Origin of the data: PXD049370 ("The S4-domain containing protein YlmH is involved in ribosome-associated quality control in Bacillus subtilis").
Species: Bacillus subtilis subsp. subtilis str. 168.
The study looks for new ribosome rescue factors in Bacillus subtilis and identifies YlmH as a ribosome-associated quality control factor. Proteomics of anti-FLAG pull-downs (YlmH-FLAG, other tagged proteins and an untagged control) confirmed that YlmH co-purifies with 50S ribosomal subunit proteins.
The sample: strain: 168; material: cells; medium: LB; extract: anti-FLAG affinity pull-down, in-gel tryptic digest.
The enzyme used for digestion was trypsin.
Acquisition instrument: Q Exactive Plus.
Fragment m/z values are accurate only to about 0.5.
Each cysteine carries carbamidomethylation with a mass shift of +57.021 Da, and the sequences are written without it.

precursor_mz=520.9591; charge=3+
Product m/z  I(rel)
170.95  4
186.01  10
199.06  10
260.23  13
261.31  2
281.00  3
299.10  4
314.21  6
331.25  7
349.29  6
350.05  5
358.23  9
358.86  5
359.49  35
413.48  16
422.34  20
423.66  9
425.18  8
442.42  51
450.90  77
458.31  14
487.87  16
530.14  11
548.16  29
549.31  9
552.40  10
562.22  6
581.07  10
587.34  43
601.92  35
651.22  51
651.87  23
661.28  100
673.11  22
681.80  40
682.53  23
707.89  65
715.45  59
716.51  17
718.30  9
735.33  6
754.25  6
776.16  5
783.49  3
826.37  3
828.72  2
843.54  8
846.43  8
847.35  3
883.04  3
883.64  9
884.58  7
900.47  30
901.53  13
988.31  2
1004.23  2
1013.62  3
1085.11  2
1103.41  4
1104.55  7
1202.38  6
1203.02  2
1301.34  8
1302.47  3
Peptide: VVDSFIGQQEVVLK
Confidence: 99%
Modified residues: none
Monoisotopic mass: 1559.8559 Da
Mass error: -0.3 ppm
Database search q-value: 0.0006
Source protein: Chemotaxis protein CheA (cheA, P29072)
Taxon: Bacillus subtilis
Observed mass: 1559.855 Da
Residues the ladder does not order: none
Identified fragments:
* 260.23 = y2+ +LK
* 458.31 = y4+ +VV
* 587.34 = y5+ +E
* 715.45 = y6+ +Q
* 358.23 = y6++
* 843.54 = y7+ +Q
* 422.34 = y7++
* 900.47 = y8+ +G
* 450.90 = y8++
* 1013.62 = y9+ +I
* 581.07 = y10++ +F
* 681.80 = y12++ +DS
* 199.06 = b2+ +VV
* 314.21 = b3+ +D
* 548.16 = b5+ +SF
* 661.28 = b6+ +I
* 718.30 = b7+ +G
* 359.49 = b7++
* 846.43 = b8+ +Q
* 423.66 = b8++
* 487.87 = b9++ +Q
* 1103.41 = b10+ +E
* 552.40 = b10++
* 601.92 = b11++ +V
* 651.22 = b12++ +V
* 707.89 = b13++ +L
* 530.14 = b5-H2O+
* 549.31 = b5+ isotope
* 716.51 = y6+ isotope
* 847.35 = b8+ isotope
* 901.53 = y8+ isotope